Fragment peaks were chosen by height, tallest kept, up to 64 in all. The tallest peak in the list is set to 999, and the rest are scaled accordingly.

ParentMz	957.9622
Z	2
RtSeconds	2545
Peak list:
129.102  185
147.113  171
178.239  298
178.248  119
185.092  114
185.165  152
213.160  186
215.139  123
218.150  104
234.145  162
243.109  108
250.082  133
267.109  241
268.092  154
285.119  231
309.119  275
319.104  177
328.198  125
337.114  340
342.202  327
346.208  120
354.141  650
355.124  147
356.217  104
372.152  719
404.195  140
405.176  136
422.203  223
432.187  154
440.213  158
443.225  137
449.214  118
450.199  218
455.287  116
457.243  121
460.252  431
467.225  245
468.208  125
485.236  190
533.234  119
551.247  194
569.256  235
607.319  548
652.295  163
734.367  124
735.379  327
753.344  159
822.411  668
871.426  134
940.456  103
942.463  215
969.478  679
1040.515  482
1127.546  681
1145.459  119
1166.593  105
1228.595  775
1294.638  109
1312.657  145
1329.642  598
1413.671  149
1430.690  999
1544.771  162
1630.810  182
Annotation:
* 147.113 = y1 +K
* 218.150 = y2 +A
* 346.208 = y3 +Q
* 460.252 = y4 +N
* 607.319 = y5 +F
* 735.379 = y7 +GA
* 822.411 = y8 +S
* 969.478 = y9 +F
* 1040.515 = y10 +A
* 1127.546 = y11 +S
* 1228.595 = y12 +T
* 1329.642 = y13 +T
* 1430.690 = y14 +T
* 1630.810 = y16 +SI
* 285.119 = b2 +[+42.0106]-QN
* 372.152 = b3 +S
* 485.236 = b4 +I
* 129.102 = y1-H2O
* 328.198 = y3-H2O
* 443.225 = y4-NH3
* 1413.671 = y14-NH3
* 267.109 = b2-H2O
* 268.092 = b2-NH3
* 354.141 = b3-H2O
* 355.124 = b3-NH3
* 467.225 = b4-H2O
* 468.208 = b4-NH3
* 569.256 = b5-NH3
* 457.243 = a4
* 215.139 = internal-IT
* 243.109 = internal-NQ
Matches: {"[+42.0106]-QNSITTTSAFSGAFNQAK": "65%"}
Measured neutral mass: 1913.910 Da

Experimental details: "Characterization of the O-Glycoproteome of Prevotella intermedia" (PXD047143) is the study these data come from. Taxon: Prevotella intermedia ATCC 25611 = DSM 20706. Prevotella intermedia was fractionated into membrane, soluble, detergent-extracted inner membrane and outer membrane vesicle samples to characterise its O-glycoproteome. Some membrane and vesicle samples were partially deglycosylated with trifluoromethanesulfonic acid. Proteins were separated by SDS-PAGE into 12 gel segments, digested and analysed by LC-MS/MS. Recorded for this sample: strain: ATCC 25611. The protein sample was treated with trypsin for digestion. The fragmentation method was HCD, and the measurements were made on Orbitrap Fusion Lumos.